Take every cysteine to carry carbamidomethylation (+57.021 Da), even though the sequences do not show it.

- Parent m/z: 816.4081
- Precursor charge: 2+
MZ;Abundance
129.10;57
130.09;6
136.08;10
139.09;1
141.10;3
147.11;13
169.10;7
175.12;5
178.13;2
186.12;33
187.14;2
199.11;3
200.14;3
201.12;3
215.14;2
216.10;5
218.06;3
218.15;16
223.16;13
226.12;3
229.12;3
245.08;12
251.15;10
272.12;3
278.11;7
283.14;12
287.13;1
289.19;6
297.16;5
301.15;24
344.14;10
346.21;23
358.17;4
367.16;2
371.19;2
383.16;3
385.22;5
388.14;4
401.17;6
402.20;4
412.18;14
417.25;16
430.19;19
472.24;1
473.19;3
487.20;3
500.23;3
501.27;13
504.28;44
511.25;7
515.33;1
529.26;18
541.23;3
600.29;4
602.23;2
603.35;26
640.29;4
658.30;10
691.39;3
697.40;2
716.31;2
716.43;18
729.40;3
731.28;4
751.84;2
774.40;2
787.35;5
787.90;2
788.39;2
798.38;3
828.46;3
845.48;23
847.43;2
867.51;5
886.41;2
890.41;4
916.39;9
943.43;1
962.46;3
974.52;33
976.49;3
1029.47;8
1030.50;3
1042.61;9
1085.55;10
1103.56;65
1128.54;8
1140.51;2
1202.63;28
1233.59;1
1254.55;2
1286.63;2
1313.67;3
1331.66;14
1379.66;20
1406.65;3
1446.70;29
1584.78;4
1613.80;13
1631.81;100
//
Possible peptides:
- GKDEVEEEIVSAGAAK, 0.99
Mods: none; Formula: C68H114N18O28; Backbone bonds with an ion: 15 of 15; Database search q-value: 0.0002; Source protein: Tetratricopeptide repeat protein 1 (SMACR_03750, A0A8S8ZH66); Organism: Sordaria macrospora
Identified fragments:
129.10: y1-18
130.09: y1-17
147.11: y1
169.10: b2-17
186.12: b2
200.14: y2-18
201.12: y2-17
216.10: internal SAG
218.15: y2
229.12: internal EV
245.08: internal DE
283.14: b3-18
287.13: internal SAGA
289.19: y3
301.15: b3
344.14: internal DEV
346.21: y4
388.14: internal EEE
402.20: a4
412.18: b4-18
417.25: y5
430.19: b4
472.24: internal KDEV
473.19: internal DEVE
487.20: internal EVEE
504.28: y6
511.25: b5-18
529.26: b5
603.35: y7
640.29: b6-18
658.30: b6
716.43: y8
787.35: b7
787.90: y15(2+)
845.48: y9
916.39: b8
974.52: y10
1029.47: b9
1085.55: y11-18
1103.56: y11
1128.54: b10
1202.63: y12
1313.67: y13-18
1331.66: y13
1446.70: y14
1631.81: precursor

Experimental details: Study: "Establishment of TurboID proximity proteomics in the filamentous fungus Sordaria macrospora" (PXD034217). Sampled organism(s): Sordaria macrospora. Sample conditions: material: mycelium; medium: Sordaria Westergaard's medium with 50 nM biotin and 40 mg/L arginine; time: 4 days growth; treatment: biotin boost 10 µM, 30 min; extract: biotin affinity purification (Strep-Tactin). For digestion, trypsin was used. The peptides were measured on Q Exactive HF. Where isotope peaks gave a fragment's charge, it was converted to its singly charged m/z.